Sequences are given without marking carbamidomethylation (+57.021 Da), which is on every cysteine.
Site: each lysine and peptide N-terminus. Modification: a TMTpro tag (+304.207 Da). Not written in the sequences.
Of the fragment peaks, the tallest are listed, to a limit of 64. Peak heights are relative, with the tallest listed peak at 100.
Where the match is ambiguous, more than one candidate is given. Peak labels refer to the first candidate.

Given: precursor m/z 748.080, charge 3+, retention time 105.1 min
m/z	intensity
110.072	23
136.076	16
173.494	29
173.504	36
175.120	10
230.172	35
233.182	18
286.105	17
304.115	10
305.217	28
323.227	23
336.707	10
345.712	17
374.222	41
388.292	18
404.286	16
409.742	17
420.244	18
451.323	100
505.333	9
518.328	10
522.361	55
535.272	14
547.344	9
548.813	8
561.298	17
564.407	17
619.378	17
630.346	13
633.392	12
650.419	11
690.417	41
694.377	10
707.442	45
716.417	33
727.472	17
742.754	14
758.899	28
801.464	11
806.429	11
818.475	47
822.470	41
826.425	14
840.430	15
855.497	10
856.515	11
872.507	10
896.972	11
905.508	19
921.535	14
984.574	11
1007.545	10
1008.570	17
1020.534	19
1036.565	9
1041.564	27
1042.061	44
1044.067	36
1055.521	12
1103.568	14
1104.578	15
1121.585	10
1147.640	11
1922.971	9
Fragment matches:
451.323: y1+
522.361: y2+
650.419: y3+
707.442: y4+
822.470: y5+
921.535: y6+
1008.570: y7+
404.286: b1+
518.328: b2+
619.378: b3+
690.417: b4+
818.475: b6+
905.508: b7+
1020.534: b8+
1121.585: b9+
505.333: y2-NH3+
633.392: y3-NH3+
345.712: y4-NH3++
1103.568: b9-H2O+
286.105: int SDT-H2O
304.115: int SDT
305.217: whole tag
1104.578: b9-H2O+ isotope
Putative peptide: VNTAGASDTLSVN(deam)GQAK
Conf.: 99%
Monoisotopic mass: 2241.2098 Da
Intensity explained: 44%
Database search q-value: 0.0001
Protein: Golgi resident protein GCP60 (Acbd3, Q8BMP6)
Neutral mass: 2241.218 Da
Residues whose order the peaks leave open: G5-A6

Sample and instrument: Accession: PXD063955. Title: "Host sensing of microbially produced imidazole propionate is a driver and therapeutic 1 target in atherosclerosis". Sample from Mus musculus. Peptides were generated by digestion with trypsin. Acquired on Orbitrap Fusion with HCD.